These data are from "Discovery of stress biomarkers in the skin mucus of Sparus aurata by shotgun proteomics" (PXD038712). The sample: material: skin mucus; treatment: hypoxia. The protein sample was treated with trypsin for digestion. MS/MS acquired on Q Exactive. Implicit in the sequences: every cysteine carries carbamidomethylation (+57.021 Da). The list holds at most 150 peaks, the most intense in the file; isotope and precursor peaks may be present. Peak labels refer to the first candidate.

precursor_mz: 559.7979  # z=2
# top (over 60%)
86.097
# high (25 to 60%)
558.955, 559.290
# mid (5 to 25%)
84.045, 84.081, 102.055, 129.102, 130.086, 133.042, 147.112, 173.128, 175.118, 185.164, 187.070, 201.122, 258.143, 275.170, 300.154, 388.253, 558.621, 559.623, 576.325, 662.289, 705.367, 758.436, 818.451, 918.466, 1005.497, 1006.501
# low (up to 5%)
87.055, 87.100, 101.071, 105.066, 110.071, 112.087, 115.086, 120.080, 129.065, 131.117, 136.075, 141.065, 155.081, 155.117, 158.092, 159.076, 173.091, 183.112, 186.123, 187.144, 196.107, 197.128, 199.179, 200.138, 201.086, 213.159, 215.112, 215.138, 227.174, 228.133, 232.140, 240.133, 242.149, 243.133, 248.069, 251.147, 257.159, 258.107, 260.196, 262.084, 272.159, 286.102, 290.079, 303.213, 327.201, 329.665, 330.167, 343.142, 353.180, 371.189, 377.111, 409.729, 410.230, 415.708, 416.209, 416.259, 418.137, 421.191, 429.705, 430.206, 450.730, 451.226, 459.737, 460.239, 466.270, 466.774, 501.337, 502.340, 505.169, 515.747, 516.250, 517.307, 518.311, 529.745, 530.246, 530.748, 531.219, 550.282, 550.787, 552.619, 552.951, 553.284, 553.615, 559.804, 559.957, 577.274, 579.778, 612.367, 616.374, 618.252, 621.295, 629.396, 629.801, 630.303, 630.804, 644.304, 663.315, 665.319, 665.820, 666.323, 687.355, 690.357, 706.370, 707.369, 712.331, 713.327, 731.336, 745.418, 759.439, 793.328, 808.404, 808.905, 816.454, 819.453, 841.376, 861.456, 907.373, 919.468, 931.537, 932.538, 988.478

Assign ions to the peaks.
y1+ +K = 147.112, y2+ +Q = 275.170, y3+ +L = 388.253, y4+ +I = 501.337, y5+ +Q = 629.396, y6+ +E = 758.436, y7+ +C = 918.466, y7++ = 459.737, y8+ +S = 1005.497, b2+ +IS = 201.122, b5+ +CEQ = 618.252, b6+ +I = 731.336, y1-H2O+ = 129.102, y1-NH3+ = 130.086, y2-H2O+ = 257.159, y2-NH3+ = 258.143, y5-NH3+ = 612.367, y7-H2O++ = 450.730, y7-NH3++ = 451.226, y8-NH3+ = 988.478, b2-H2O+ = 183.112, b3-H2O+ = 343.142, a2+ = 173.128, precursor-H2O++ = 550.787, int IL-CO = 199.179, int IL = 227.174, int QI = 242.149, int SC = 248.069, int EQ = 258.107, int CE-CO = 262.084, int CE = 290.079, int EQI-H2O = 353.180, int EQI = 371.189, int SCE = 377.111, int CEQ = 418.137, int SCEQ = 505.169, int CEQI = 531.219, imm. E-H2O = 84.045, imm. K-NH3 = 84.081, imm. L/I = 86.097, imm. Q = 101.071, imm. E = 102.055, imm. C(cam) = 133.042, imm. L/I 13C = 87.100, y7++ 13C = 460.239, y4+ 13C = 502.340, y6+ 13C = 759.439, y7+ 13C = 919.468, y8+ 13C = 1006.501

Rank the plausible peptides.
1) ISCEQILQK (99%)
Probably co-isolated: RSREEAEAEVTALGR (3+, m/z 558.62): y1+ = 175.118, y2+ = 232.140, y4+ = 416.259, y5+ = 517.307, y6+ = 616.374, y7+ = 745.418, y8+ = 816.454